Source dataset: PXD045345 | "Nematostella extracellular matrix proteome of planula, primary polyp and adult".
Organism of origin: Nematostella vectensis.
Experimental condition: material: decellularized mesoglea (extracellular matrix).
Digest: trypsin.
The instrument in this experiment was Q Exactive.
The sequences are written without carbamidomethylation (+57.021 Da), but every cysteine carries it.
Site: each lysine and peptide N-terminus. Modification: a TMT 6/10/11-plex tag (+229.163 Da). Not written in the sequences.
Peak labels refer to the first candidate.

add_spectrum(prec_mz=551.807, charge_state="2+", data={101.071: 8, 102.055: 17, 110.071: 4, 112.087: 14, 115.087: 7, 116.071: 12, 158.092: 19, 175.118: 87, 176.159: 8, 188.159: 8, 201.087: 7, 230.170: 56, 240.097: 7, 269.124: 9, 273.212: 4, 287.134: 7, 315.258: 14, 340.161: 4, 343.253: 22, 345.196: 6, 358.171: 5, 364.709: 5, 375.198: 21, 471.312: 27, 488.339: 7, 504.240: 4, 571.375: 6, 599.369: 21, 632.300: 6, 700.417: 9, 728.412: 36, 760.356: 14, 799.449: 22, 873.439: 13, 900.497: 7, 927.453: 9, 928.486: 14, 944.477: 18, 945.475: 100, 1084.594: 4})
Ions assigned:
- 175.118: y1
- 375.198: y3
- 504.240: y4
- 632.300: y5
- 760.356: y6
- 343.253: b1
- 471.312: b2
- 599.369: b3
- 728.412: b4
- 799.449: b5
- 928.486: b6
- 158.092: y1-NH3
- 287.134: y2-NH3
- 358.171: y3-NH3
- 315.258: a1
- 571.375: a3
- 700.417: a4
- 900.497: a6
- 201.087: internal EA
- 101.071: Imm-Q
- 102.055: Imm-E
- 112.087: Imm-R-NH3
- 230.170: intact tag
What it could be:
1. LQQEAER, near certain, 99%
PTMs: only the fixed ones | Calculated monoisotopic mass: 1101.5981 Da | Share of listed intensity explained: 66% | Bonds covered: 6 of 6